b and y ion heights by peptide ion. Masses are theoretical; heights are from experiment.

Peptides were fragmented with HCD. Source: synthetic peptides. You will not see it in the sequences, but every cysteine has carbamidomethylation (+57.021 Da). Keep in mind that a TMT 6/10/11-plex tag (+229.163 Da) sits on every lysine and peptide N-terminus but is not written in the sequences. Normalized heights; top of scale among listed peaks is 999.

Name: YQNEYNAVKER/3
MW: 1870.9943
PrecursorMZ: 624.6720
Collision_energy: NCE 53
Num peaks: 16
175.119 999 y1
304.162 120 y2
331.213 10 y3++
393.234 789 b1
416.266 20 y5++
521.292 559 b2
635.335 360 b3
661.419 30 y3
760.488 30 y4
764.378 240 b4
831.525 30 y5
927.441 40 b5
945.568 20 y6
1041.484 50 b6
1108.631 20 y7
1112.521 10 b7

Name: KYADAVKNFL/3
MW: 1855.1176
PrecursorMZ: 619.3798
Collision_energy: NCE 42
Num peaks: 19
132.102 10 y1
279.170 40 y2
294.218 120 b1++
375.749 120 b2++
411.268 100 b3++
468.781 999 b4++
504.300 260 b5++
553.834 130 b6++
587.428 60 b1
732.463 20 b7++
750.471 140 y4
789.485 30 b8++
821.529 20 b3
920.577 120 y6
936.555 150 b4
1007.593 100 b5
1035.604 30 y7
1106.661 90 b6
1269.704 30 y9

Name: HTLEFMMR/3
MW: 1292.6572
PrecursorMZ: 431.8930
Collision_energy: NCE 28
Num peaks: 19
175.119 200 y1
184.118 120 b1++
219.104 20 y3++
234.642 390 b2++
291.184 150 b3++
292.638 80 y4++
306.159 270 y2
355.705 380 b4++
367.229 579 b1
429.240 70 b5++
437.200 500 y3
468.277 749 b2
581.361 150 b3
584.268 879 y4
710.403 170 b4
713.311 999 y5
826.395 100 y6
857.472 20 b5
927.443 10 y7

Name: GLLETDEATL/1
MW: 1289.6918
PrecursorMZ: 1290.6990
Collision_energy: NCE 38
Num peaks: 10
233.150 20 y2
287.192 519 b1
400.276 999 b2
513.360 649 b3
642.402 619 b4
743.450 130 b5
858.477 839 b6
987.520 340 b7
1058.557 130 b8
1159.604 40 b9

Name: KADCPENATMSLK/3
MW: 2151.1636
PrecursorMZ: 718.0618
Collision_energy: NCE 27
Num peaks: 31
294.218 30 b1++
329.736 30 b2++
376.276 240 y1
387.250 999 b3++
404.744 20 y5++
467.265 240 b4++
489.360 150 y2
515.791 50 b5++
576.392 420 y3
580.313 370 b6++
587.428 10 b1
610.331 60 y9++
637.334 509 b7++
672.853 619 b8++
690.347 30 y10++
707.432 320 y4
723.377 529 b9++
773.492 90 b3
788.897 220 b10++
808.480 410 y5
832.413 170 b11++
879.517 150 y6
888.955 50 b12++
933.523 80 b4
993.560 150 y7
1122.603 40 y8
1159.618 50 b6
1219.655 70 y9
1273.661 30 b7
1344.698 30 b8
1379.686 230 y10

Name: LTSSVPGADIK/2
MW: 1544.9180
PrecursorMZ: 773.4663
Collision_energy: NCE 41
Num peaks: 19
343.254 529 b1
376.276 579 y1
415.253 10 y6++
444.302 300 b2
489.360 849 y2
531.334 420 b3
604.387 140 y3
618.366 999 b4
675.424 70 y4
717.434 280 b5
732.445 100 y5
829.498 749 y6
871.509 30 b7
928.567 40 y7
942.546 20 b8
1015.599 20 y8
1057.573 90 b9
1102.631 20 y9
1203.678 20 y10

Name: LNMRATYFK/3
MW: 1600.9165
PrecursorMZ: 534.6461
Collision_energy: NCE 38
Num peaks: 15
343.254 200 b1
372.723 333 b4++
376.276 733 y1
457.297 366 b2
458.765 33 b6++
507.800 33 y6++
523.344 999 y2
540.297 67 b7++
573.321 100 y7++
588.338 200 b3
613.831 100 b8++
630.342 166 y8++
686.407 466 y3
787.455 200 y4
858.492 266 y5

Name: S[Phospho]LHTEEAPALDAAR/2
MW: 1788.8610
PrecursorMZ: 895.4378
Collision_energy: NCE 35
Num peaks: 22
175.119 350 y1
246.156 40 y2
317.193 999 y3
397.169 90 b1
432.220 80 y4
545.304 30 y5
587.771 20 b8++
616.341 20 y6
623.289 20 b9++
640.815 60 y12++
647.312 30 b3
697.357 30 y13++
713.394 260 y7
737.345 10 b11++
784.431 300 y8
913.474 170 y9
1006.444 20 b6
1042.516 140 y10
1077.482 20 b7
1143.564 240 y11
1280.623 150 y12
1393.707 80 y13

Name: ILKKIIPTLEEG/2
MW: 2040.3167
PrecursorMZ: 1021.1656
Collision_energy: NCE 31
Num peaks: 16
343.254 50 b1
456.338 20 b2
645.309 190 y6
699.015 999 b6++
747.541 20 b7++
758.393 20 y7
798.065 180 b8++
813.596 10 b3
850.042 20 y11++
854.607 150 b9++
919.128 300 b10++
983.650 230 b11++
1170.854 30 b4
1228.735 20 y9
1283.938 70 b5
1397.022 150 b6

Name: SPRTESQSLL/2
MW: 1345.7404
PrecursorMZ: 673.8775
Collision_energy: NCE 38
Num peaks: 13
132.102 110 y1
245.186 220 y2
317.202 300 b1
400.727 300 b5++
444.243 150 b6++
508.272 350 b7++
551.788 999 b8++
608.330 629 b9++
800.446 60 b5
887.478 50 b6
1015.537 100 b7
1030.553 240 y9
1102.569 160 b8